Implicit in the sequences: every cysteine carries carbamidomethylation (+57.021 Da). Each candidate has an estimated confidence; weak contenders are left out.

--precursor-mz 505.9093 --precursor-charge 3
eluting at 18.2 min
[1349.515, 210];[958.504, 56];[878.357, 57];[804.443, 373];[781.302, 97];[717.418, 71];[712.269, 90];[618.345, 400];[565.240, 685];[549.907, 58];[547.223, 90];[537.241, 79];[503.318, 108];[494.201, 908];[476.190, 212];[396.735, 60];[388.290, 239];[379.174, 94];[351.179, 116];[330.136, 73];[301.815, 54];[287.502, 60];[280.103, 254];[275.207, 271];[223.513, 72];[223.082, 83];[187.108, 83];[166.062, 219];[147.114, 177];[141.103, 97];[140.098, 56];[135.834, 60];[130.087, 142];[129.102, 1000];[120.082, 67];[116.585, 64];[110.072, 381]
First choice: [+27.9949]-HGGVDAM[+15.9949]SVDDLKK (confidence 90%)
Monoisotopic mass: 1514.7035 Da | Explained intensity: 86% | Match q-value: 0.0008 | Taxon: Sordaria macrospora | Order not fixed by the main ion series: none
Peak identities:
- imm H, 110.072
- y1-H2O, 129.102
- y1-NH3, 130.087
- y1, 147.114
- b1, 166.062
- internal-SV, 187.108
- b2, 223.082
- y2, 275.207
- b3, 280.103
- a4, 351.179
- b4, 379.174
- y3, 388.290
- b5-H2O, 476.190
- b5, 494.201
- y4, 503.318
- a6, 537.241
- b6-H2O, 547.223
- b6, 565.240
- y5, 618.345
- b7, 712.269
- y6, 717.418
- b8-H2O, 781.302
- y7, 804.443

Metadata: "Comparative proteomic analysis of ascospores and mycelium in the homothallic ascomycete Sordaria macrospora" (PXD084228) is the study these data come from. This one is from Sordaria macrospora. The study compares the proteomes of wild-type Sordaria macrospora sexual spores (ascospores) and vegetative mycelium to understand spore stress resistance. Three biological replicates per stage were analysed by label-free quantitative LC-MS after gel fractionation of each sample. Experimental condition: genotype: wild type; medium: SWG medium. Cleaved with trypsin. Fragmentation: HCD; instrument: Q Exactive HF.